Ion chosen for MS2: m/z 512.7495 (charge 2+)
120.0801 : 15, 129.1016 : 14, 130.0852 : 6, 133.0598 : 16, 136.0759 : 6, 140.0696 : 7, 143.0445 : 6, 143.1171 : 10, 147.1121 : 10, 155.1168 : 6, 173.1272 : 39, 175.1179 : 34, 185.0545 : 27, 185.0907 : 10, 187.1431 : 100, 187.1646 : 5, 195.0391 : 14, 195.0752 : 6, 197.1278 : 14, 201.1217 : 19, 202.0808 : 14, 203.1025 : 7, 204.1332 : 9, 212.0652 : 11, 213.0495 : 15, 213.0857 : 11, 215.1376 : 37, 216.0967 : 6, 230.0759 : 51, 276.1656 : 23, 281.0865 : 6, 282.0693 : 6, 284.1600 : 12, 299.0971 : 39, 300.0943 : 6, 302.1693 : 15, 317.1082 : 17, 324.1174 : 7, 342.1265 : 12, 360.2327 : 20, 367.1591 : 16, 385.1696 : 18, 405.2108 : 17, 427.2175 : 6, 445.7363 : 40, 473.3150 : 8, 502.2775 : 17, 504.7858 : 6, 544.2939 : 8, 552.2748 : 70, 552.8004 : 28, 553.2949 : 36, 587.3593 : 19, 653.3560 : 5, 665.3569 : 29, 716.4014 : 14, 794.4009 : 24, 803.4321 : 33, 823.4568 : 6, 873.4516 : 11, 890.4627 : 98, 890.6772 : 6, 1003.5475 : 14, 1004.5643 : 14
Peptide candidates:
1) ETEIFETR: very high
PTMs: none
Error: -2.8 ppm
Precursor neutral mass: 1023.484 Da
Fragment annotation:
175.1179 → y1
276.1656 → y2
405.2108 → y3
552.2748 → y4
665.3569 → y5
794.4009 → y6
213.0857 → b2-H2O
342.1265 → b3-H2O
203.1025 → a2
120.0801 → F immonium

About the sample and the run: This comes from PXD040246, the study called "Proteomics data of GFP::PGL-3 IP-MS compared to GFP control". Derived from Caenorhabditis elegans. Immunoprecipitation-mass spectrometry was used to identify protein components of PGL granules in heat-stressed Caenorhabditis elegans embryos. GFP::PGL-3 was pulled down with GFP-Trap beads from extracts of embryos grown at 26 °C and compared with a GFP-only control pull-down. Digestion was done with trypsin. The instrument was Orbitrap Exploris 480, and the fragmentation method was HCD.